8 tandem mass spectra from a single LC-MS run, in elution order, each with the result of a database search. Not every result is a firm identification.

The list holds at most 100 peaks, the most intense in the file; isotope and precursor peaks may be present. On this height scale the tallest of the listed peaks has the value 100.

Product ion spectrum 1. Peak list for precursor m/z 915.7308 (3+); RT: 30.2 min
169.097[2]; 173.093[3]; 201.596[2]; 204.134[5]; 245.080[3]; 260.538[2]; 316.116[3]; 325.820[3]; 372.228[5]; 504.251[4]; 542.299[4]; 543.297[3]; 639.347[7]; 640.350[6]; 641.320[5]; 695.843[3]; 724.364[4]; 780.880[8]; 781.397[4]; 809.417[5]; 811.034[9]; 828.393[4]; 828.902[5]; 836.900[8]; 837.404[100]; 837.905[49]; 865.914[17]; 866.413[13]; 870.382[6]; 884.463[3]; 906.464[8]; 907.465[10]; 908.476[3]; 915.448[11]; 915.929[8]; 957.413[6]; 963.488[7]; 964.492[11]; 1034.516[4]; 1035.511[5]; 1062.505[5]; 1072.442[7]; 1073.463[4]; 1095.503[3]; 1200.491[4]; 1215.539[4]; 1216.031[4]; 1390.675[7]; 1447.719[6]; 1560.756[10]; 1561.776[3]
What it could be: {"AEDPSDRPLEGQSYQN[+0.9840]SGGDHSQNR": "good, 90%"}
Theoretical neutral mass: 2744.1659 Da
Mass error: +1.7 ppm
Protein match: ADP-ribosylation factor GTPase-activating protein 1 (ARFGAP1, A0A6J2FH00)
Position in protein: 308-332
Matched peaks: 504.25 = y4+, 641.32 = y5+, 870.38 = y8+, 957.41 = y9+, 1072.44 = y10+, 1200.49 = y11+, 1215.54 = y22++, 316.12 = b3+, 173.09 = a2+, 1216.03 = y22++ M+1

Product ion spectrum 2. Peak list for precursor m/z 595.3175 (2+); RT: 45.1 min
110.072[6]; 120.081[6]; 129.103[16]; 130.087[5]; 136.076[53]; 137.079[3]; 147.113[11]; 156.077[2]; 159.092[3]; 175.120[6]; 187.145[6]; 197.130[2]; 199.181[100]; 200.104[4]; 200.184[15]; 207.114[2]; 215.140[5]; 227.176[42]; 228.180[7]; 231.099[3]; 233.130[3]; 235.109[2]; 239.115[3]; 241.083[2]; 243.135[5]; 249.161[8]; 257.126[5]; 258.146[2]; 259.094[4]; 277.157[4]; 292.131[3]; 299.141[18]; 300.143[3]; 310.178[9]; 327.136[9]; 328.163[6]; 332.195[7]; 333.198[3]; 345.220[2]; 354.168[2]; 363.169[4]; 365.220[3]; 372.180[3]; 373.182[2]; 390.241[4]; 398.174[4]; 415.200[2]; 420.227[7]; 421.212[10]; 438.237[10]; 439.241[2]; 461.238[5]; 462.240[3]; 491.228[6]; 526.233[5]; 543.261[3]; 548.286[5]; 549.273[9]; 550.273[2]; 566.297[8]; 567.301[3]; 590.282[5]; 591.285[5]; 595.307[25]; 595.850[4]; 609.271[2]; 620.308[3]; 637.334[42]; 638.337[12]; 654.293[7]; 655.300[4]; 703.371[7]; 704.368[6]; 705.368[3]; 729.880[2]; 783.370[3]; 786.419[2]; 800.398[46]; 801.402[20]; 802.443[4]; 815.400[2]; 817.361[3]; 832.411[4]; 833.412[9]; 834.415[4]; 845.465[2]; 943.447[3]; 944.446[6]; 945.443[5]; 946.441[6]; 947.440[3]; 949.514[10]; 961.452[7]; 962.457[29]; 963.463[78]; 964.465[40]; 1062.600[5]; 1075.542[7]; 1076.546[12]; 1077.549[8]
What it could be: {"LLYYAQQYK": "firm, 99%"}
Theoretical neutral mass: 1188.6179 Da
Mass error: +2.1 ppm
Protein match: Albumin (ALB, A0A6J2DJK1)
Position in protein: 178-186
Matched peaks: 147.11 = y1+, 310.18 = y2+, 438.24 = y3+, 566.30 = y4+, 637.33 = y5+, 800.40 = y6+, 963.46 = y7+, 1076.55 = y8+, 227.18 = b2+, 390.24 = b3+, 129.10 = y1-H2O+, 130.09 = y1-NH3+, 420.23 = y3-H2O+, 421.21 = y3-NH3+, 548.29 = y4-H2O+, 549.27 = y4-NH3+, 620.31 = y5-NH3+, 783.37 = y6-NH3+, 946.44 = y7-NH3+, 199.18 = a2+, 200.10 = int AQ, 207.11 = int YA-CO, 235.11 = int YA, 249.16 = int LY-CO, 257.13 = int QQ, 277.16 = int LY, 292.13 = int QY, 299.14 = int YY-CO, 327.14 = int YY, 328.16 = int AQQ, 363.17 = int YAQ, 398.17 = int YYA, 491.23 = int YAQQ, 526.23 = int YYAQ, 136.08 = imm(Y), 137.08 = imm(Y) M+1, 200.18 = a2+ M+1, 228.18 = b2+ M+1, 300.14 = int YY-CO M+1, 439.24 = y3+ M+1, 550.27 = y4-NH3+ M+1, 567.30 = y4+ M+1, 638.34 = y5+ M+1, 801.40 = y6+ M+1, 947.44 = y7-NH3+ M+1, 964.47 = y7+ M+1, 1077.55 = y8+ M+1

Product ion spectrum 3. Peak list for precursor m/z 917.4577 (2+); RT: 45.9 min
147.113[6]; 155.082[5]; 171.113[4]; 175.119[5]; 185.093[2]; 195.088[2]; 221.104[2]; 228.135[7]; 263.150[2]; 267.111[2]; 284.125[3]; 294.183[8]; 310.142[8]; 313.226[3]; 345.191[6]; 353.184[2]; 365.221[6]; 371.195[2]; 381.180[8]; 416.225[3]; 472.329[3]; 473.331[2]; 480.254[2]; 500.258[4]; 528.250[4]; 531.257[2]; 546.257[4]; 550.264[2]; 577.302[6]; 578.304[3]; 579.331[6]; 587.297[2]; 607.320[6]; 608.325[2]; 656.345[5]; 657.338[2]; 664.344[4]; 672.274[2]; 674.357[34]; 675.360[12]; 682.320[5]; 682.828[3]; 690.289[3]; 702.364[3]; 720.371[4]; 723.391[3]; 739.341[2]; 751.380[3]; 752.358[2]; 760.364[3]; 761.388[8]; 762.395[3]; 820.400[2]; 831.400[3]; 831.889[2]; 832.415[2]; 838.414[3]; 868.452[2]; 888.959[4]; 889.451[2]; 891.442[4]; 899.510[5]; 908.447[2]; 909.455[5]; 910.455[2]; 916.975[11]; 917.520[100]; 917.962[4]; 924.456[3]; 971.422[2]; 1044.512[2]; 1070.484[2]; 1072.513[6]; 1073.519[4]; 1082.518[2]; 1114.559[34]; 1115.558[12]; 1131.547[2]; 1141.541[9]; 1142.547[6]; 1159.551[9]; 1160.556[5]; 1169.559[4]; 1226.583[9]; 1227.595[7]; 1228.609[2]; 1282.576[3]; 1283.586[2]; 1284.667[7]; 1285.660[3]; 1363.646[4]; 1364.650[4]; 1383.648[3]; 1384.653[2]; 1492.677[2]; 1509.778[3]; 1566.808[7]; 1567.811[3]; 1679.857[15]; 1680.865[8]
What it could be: {"VAGLEHGSSAYSPPDAFK at M+1": "good, 90%"}
Theoretical neutral mass: 1831.8741 Da
Protein match: Neuronal pentraxin receptor (NPTXR, A0A6J2D748)
Position in protein: 292-309
Matched peaks: 147.11 = y1+, 294.18 = y2+, 365.22 = y3+, 480.25 = y4+, 577.30 = y5+, 674.36 = y6+, 761.39 = y7+, 924.46 = y8+, 1082.52 = y10+, 1169.56 = y11+, 1226.58 = y12+, 1363.65 = y13+, 682.32 = y13++, 1492.68 = y14+, 831.89 = y16++, 171.11 = b2+, 228.14 = b3+, 607.32 = b6+, 664.34 = b7+, 751.38 = b8+, 838.41 = b9+, 909.46 = b10+, 1072.51 = b11+, 1159.55 = b12+, 656.35 = y6-H2O+, 657.34 = y6-NH3+, 820.40 = b9-H2O+, 891.44 = b10-H2O+, 1141.54 = b12-H2O+, 579.33 = a6+, 1044.51 = a11+, 1131.55 = a12+, 908.45 = precursor-NH3++, 185.09 = int SP, 195.09 = int HG, 267.11 = int EH, 284.13 = int PDA, 310.14 = int PPD, 371.20 = int AGLE, 381.18 = int PPDA, 528.25 = int PPDAF, 578.30 = y5+ M+1, 608.33 = b6+ M+1, 675.36 = y6+ M+1, 682.83 = y13++ M+1, 762.40 = y7+ M+1, 910.46 = b10+ M+1, 1073.52 = b11+ M+1, 1142.55 = b12-H2O+ M+1, 1160.56 = b12+ M+1, 1227.60 = y12+ M+1, 1228.61 = y12+ M+2, 1364.65 = y13+ M+1

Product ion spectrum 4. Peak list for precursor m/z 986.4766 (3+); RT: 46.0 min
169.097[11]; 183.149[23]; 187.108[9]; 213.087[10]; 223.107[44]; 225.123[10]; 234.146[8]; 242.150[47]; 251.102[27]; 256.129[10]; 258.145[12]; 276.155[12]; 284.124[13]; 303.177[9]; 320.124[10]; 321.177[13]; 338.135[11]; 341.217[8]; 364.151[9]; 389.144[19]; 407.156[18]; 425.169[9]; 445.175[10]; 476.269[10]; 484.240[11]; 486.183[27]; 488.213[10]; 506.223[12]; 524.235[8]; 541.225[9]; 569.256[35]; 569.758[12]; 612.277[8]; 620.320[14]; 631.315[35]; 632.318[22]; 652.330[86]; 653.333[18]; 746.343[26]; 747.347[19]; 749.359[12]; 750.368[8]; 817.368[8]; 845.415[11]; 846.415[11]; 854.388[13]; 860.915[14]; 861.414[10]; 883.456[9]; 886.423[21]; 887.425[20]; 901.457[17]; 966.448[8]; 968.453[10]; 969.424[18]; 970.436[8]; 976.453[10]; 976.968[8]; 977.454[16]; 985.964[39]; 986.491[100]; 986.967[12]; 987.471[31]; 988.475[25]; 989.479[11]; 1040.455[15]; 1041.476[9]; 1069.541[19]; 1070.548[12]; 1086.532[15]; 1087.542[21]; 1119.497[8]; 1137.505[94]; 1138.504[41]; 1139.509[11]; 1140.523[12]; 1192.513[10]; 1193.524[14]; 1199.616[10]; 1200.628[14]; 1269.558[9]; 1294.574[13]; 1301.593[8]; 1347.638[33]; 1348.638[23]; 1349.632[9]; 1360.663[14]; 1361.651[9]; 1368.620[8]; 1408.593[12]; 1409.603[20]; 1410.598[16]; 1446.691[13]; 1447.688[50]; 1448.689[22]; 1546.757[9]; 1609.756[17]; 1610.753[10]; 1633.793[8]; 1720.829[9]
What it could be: {"IQVSSEKEPAPDAGAEPIPADSDPAYSSK at M+1": "firm, 99%"}
Theoretical neutral mass: 2955.3985 Da
Protein match: Cell cycle and apoptosis regulator protein 2 isoform X1 (CCAR2, A0A6J2DB24)
Position in protein: 281-309
Matched peaks: 234.15 = y2+, 321.18 = y3+, 484.24 = y4+, 652.33 = y6+, 854.39 = y8+, 969.42 = y9+, 1040.46 = y10+, 1137.51 = y11+, 569.26 = y11++, 1347.64 = y13+, 242.15 = b2+, 341.22 = b3+, 901.46 = b8+, 1069.54 = b10+, 1609.76 = b16+, 1119.50 = y11-H2O+, 225.12 = b2-NH3+, 883.46 = b8-H2O+, 1086.53 = b22-H2O++, 284.12 = int APD, 320.12 = int YSS-H2O, 338.14 = int YSS, 486.18 = int PADSD, 506.22 = int PAYSS, 541.23 = int PDAGAE, 569.76 = y11++ M+1, 653.33 = y6+ M+1, 1070.55 = b10+ M+1, 1138.50 = y11+ M+1, 1139.51 = y11+ M+2, 1348.64 = y13+ M+1, 1349.63 = y13+ M+2, 1610.75 = b16+ M+1

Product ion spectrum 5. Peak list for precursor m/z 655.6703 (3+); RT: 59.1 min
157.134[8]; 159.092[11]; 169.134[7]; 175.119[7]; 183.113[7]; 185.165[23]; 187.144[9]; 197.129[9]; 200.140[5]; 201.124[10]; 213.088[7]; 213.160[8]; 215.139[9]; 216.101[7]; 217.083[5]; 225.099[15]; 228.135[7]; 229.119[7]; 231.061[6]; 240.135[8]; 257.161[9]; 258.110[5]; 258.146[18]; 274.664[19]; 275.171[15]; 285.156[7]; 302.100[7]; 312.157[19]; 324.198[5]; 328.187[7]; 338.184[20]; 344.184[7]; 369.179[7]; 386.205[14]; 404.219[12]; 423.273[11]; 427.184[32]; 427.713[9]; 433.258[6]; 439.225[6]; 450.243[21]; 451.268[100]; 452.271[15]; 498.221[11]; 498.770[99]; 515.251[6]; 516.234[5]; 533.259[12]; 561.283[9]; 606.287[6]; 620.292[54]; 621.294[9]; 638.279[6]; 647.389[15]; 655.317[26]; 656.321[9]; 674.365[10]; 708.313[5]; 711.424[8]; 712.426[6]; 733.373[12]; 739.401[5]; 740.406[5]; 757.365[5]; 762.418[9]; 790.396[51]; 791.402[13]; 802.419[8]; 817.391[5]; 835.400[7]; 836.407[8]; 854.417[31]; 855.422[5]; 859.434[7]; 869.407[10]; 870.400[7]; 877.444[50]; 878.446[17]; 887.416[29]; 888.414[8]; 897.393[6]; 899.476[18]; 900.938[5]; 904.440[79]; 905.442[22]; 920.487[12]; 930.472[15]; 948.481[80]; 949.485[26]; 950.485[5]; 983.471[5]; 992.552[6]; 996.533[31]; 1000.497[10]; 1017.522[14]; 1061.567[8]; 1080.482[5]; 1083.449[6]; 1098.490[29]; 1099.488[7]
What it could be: {"HSLLPVDDAINGLSEEQK": "firm, 99%"}
Theoretical neutral mass: 1963.9851 Da
Mass error: +2.0 ppm
Protein match: Isovaleryl-CoA dehydrogenase, mitochondrial (IVD, A0A6J2B972)
Position in protein: 33-50
Matched peaks: 275.17 = y2+, 404.22 = y3+, 533.26 = y4+, 620.29 = y5+, 733.37 = y6+, 790.40 = y7+, 904.44 = y8+, 1017.52 = y9+, 225.10 = b2+, 338.18 = b3+, 451.27 = b4+, 274.66 = b5++, 647.39 = b6+, 324.20 = b6++, 762.42 = b7+, 877.44 = b8+, 439.23 = b8++, 948.48 = b9+, 1061.57 = b10+, 257.16 = y2-H2O+, 258.15 = y2-NH3+, 386.21 = y3-H2O+, 515.25 = y4-H2O+, 516.23 = y4-NH3+, 887.42 = y8-NH3+, 1000.50 = y9-NH3+, 433.26 = b4-H2O+, 859.43 = b8-H2O+, 930.47 = b9-H2O+, 900.94 = b17-H2O++, 423.27 = a4+, 920.49 = a9+, 169.13 = int PV-CO, 183.11 = int SL-H2O, 197.13 = int PV, 200.14 = int IN-CO, 201.12 = int SL, 217.08 = int SE, 228.14 = int IN, 231.06 = int DD, 258.11 = int EQ, 285.16 = int ING, 302.10 = int DDA, 312.16 = int PVD, 427.18 = int PVDD, 498.22 = int PVDDA, 452.27 = b4+ M+1, 621.29 = y5+ M+1, 791.40 = y7+ M+1, 878.45 = b8+ M+1, 888.41 = y8-NH3+ M+1, 905.44 = y8+ M+1, 949.49 = b9+ M+1, 950.49 = b9+ M+2

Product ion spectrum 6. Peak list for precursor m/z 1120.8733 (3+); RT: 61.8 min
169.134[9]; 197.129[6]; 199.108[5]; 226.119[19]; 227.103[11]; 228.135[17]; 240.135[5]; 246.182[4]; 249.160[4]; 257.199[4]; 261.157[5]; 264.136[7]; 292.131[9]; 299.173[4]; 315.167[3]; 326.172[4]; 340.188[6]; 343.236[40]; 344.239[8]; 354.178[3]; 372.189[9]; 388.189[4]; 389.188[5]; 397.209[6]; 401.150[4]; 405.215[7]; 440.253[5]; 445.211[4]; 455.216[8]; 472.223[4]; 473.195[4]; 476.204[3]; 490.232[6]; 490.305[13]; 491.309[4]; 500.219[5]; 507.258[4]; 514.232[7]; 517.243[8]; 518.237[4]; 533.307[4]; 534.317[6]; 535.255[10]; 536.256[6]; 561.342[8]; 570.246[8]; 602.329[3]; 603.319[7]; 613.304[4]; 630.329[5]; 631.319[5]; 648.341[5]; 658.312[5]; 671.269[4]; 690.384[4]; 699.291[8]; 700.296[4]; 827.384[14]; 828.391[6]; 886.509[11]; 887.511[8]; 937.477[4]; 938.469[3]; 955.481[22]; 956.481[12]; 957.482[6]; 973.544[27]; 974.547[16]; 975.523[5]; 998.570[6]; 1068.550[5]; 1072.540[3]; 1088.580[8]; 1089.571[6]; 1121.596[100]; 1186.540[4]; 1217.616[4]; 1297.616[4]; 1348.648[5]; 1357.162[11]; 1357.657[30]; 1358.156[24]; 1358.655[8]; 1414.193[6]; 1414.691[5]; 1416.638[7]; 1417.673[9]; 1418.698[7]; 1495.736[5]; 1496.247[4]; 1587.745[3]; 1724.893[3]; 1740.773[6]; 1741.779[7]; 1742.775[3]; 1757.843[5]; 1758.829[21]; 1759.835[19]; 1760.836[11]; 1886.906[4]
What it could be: {"GSVQYLPELDDEKKPEDAEEN[+0.9840]SPVEAFPVK": "firm, 99%"}
Theoretical neutral mass: 3359.5933 Da
Mass error: +1.4 ppm
Protein match: Fetuin-B (FETUB, A0A6J2CI66)
Position in protein: 300-329
Matched peaks: 246.18 = y2+, 343.24 = y3+, 490.31 = y4+, 561.34 = y5+, 690.38 = y6+, 886.51 = y8+, 973.54 = y9+, 1088.58 = y10+, 1217.62 = y11+, 1417.67 = y13+, 1758.83 = y16+, 1886.91 = y17+, 1072.54 = y19++, 1357.16 = y24++, 372.19 = b4+, 535.26 = b5+, 648.34 = b6+, 1741.78 = y16-NH3+, 1348.65 = y24-NH3++, 226.12 = b3-H2O+, 354.18 = b4-H2O+, 517.24 = b5-H2O+, 518.24 = b5-NH3+, 630.33 = b6-H2O+, 631.32 = b6-NH3+, 507.26 = a5+, 315.17 = int SVQ, 326.17 = int PVE, 340.19 = int LPE, 397.21 = int PVEA, 405.22 = int QYL, 445.21 = int EAFP, 455.22 = int PELD, 570.25 = int PELDD, 699.29 = int PELDDE, 344.24 = y3+ M+1, 491.31 = y4+ M+1, 536.26 = b5+ M+1, 700.30 = int PELDDE M+1, 887.51 = y8+ M+1, 974.55 = y9+ M+1, 1357.66 = y24++ M+1, 1358.16 = y24++ M+2, 1358.66 = y24++ M+3, 1742.78 = y16-NH3+ M+1, 1759.84 = y16+ M+1, 1760.84 = y16+ M+2

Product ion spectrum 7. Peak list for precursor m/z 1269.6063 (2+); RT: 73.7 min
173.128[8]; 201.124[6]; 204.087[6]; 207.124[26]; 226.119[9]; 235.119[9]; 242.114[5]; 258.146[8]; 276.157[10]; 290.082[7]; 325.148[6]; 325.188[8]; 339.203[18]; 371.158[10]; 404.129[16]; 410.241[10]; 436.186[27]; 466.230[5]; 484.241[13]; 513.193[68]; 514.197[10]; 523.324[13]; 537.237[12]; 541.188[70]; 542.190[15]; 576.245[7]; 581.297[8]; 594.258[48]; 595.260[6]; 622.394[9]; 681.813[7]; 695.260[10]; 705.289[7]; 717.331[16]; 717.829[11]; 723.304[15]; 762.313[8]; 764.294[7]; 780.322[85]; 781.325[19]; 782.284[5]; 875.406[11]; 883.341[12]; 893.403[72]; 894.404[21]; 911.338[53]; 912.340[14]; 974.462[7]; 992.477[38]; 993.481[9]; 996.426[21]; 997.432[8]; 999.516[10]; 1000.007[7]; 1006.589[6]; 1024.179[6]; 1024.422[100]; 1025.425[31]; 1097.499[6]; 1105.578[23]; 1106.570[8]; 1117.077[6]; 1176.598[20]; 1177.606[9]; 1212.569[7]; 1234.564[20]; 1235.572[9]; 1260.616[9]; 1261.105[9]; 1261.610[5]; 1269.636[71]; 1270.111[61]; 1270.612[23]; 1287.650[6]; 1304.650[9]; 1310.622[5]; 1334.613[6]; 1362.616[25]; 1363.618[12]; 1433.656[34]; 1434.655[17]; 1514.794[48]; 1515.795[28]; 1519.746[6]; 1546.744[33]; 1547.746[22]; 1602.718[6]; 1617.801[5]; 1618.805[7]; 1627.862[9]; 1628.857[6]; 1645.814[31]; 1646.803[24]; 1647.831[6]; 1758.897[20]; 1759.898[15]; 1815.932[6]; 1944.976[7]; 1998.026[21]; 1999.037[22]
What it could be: {"C[+39.9949]YPHPGSELPLQALVLGEGTC[+57.0215]EK": "fair, 70%", "another sequence or form": "speculative, 30%"}
Matched peaks: 276.16 = y2+, 436.19 = y3+, 537.24 = y4+, 594.26 = y5+, 723.30 = y6+, 780.32 = y7+, 893.40 = y8+, 992.48 = y9+, 1176.60 = y11+, 1304.65 = y12+, 1514.79 = y14+, 1627.86 = y15+, 1998.03 = y19+, 999.52 = y19++, 404.13 = b3+, 541.19 = b4+, 695.26 = b6+, 782.28 = b7+, 911.34 = b8+, 1024.42 = b9+, 1234.56 = b11+, 1362.62 = b12+, 681.81 = b12++, 1433.66 = b13+, 717.33 = b13++, 1546.74 = b14+, 1645.81 = b15+, 1758.90 = b16+, 1815.93 = b17+, 1944.98 = b18+, 258.15 = y2-H2O+, 576.25 = y5-H2O+, 705.29 = y6-H2O+, 762.31 = y7-H2O+, 875.41 = y8-H2O+, 974.46 = y9-H2O+, 764.29 = b7-H2O+, 513.19 = a4+, 883.34 = a8+, 996.43 = a9+, 1260.62 = precursor-H2O++, 207.12 = int PH-CO, 235.12 = int PH, 242.11 = int PGS, 290.08 = int C[+57.0215]E, 339.20 = int PLQ, 371.16 = int PGSE, 410.24 = int PLQA, 484.24 = int PGSEL, 523.32 = int PLQAL, 581.30 = int PGSELP, 622.39 = int PLQALV, 514.20 = a4+ M+1, 542.19 = b4+ M+1, 595.26 = y5+ M+1, 717.83 = b13++ M+1, 781.33 = y7+ M+1, 894.40 = y8+ M+1, 912.34 = b8+ M+1, 993.48 = y9+ M+1, 997.43 = a9+ M+1, 1025.43 = b9+ M+1, 1177.61 = y11+ M+1, 1235.57 = b11+ M+1, 1363.62 = b12+ M+1, 1434.66 = b13+ M+1, 1515.80 = y14+ M+1, 1547.75 = b14+ M+1, 1628.86 = y15+ M+1, 1646.80 = b15+ M+1, 1759.90 = b16+ M+1, 1999.04 = y19+ M+1

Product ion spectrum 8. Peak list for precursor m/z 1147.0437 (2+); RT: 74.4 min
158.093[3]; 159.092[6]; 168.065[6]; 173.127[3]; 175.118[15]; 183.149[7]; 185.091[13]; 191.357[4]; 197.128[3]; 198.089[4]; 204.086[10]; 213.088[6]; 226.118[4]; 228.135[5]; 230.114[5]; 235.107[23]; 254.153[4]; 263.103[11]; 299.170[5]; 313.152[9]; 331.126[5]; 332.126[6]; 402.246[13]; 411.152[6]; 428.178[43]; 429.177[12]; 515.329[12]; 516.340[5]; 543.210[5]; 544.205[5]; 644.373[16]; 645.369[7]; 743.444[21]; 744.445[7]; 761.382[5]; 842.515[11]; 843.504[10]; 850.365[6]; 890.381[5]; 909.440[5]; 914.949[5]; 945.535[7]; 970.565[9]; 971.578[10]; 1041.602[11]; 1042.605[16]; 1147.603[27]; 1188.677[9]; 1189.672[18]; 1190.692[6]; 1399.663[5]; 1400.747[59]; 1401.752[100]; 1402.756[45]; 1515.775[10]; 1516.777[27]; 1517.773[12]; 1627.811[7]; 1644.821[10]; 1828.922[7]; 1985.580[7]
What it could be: {"DFSDPSQ[+0.9840]DPDFAQVVELNLR": "fair, 80%", "DFSDPSQDPDFAQVVELNLR at M+1": "speculative, 10%"}
Protein match: Cytoplasmic aconitate hydratase (ACO1, A0A6J2EX75)
Position in protein: 345-364
Matched peaks (top candidate): 175.12 = y1+, 402.25 = y3+, 515.33 = y4+, 644.37 = y5+, 743.44 = y6+, 842.52 = y7+, 970.57 = y8+, 1041.60 = y9+, 1188.68 = y10+, 1400.75 = y12+, 1515.78 = y13+, 1644.82 = y14+, 1828.92 = y16+, 914.95 = y16++, 263.10 = b2+, 158.09 = y1-NH3+, 1627.81 = y14-NH3+, 332.13 = b3-H2O+, 544.21 = b5-H2O+, 235.11 = a2+, 185.09 = int PS, 213.09 = int DP, 228.14 = int QV, 299.17 = int AQV, 744.45 = y6+ M+1, 1401.75 = y12+ M+1, 1402.76 = y12+ M+2

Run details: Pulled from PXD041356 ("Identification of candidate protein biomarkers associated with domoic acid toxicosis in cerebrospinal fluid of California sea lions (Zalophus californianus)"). In terms of species, the sample is from Zalophus californianus. Recorded for this sample: material: cerebrospinal fluid; setting: stranded animals in rehabilitation, collected post-mortem. Proteins were subjected to digestion with trypsin. Measured on Orbitrap Fusion Lumos.